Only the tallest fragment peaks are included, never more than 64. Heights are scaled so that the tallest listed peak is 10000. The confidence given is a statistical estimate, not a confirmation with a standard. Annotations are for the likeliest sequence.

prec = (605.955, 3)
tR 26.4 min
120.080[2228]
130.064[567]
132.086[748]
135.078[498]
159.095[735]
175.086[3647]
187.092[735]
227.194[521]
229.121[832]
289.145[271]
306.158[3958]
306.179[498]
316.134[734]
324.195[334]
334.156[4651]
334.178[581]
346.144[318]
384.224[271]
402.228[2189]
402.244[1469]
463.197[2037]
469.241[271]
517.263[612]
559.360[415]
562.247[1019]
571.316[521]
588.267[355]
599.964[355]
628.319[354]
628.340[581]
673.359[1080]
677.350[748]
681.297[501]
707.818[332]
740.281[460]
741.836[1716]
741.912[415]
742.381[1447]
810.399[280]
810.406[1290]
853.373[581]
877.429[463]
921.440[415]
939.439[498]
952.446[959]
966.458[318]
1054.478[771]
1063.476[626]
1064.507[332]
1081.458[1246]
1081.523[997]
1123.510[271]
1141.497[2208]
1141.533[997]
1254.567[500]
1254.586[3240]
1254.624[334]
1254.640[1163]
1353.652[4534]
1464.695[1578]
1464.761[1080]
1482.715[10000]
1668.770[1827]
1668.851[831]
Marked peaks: y4 (402.228); y5 (517.263); y7 (673.359); y8 (810.406); y9 (939.439); y10 (1054.478); y11 (1141.497); y12 (1254.586); y13 (1353.652); y14 (1482.715); y15 (1668.770); b2 (334.156); b3 (463.197); b12++ (707.818); y4-H2O (384.224); y9-H2O (921.440); y11-H2O (1123.510); y11-H2O++ (562.247); y14-H2O (1464.695); a2 (306.158); parent-H2O+++ (599.964); immonium F (120.080)
ID: FWEVISDEHGVDPTGK
Confidence: confident
Modified residues: none | Formula: C82H118N20O27 | Calculated monoisotopic mass: 1814.8475 Da | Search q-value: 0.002 | Measured neutral mass: 1814.843 Da | Stretches of unproven order: G10-V11, P13-K16

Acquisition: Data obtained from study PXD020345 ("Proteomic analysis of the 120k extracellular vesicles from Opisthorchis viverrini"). Sample: Opisthorchis viverrini. The study characterises the proteome of purified 120k extracellular vesicles secreted by adult Opisthorchis viverrini liver flukes. The vesicles were split by sequential extraction into surface peptides released by trypsin shaving, intravesicular cargo proteins and membrane proteins. Cargo and membrane proteins were each run on a gel and cut into five slices. Sample conditions: material: 120k extracellular vesicles from adult worm excretory/secretory products; medium: RPMI 1640 with 1% glucose; fraction: gel slice 2. For digestion, trypsin was used. Instrument | TripleTOF 6600.